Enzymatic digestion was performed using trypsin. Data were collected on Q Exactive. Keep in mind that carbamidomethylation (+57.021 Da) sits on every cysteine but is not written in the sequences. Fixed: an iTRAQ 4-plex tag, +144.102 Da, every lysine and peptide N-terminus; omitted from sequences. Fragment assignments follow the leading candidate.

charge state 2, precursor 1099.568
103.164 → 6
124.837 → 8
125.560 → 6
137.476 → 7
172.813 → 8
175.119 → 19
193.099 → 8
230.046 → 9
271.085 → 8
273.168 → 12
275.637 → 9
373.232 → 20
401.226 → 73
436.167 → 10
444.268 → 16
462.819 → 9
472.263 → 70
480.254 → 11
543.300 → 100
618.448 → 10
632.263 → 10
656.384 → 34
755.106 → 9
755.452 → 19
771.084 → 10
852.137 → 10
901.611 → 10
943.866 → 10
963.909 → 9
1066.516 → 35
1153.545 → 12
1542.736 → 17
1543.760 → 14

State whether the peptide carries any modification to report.
No.

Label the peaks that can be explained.
y(1) (175.119), b(2) (273.168), a(3) (373.232), b(3) (401.226), a(4) (444.268), b(4) (472.263), y(4) (480.254), b(5) (543.300), b(6) (656.384), b(7) (755.452), y(9) (1066.516), y(13) (1542.736)

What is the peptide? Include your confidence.
GAQAAIVVYDITNEESFAR
Estimated confidence: 99%

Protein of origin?
Ras-related protein Rab-5A (Rab5a, Q9CQD1), residues 92 to 110.

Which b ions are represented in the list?
b2, b3, b4, b5, b6 and b7.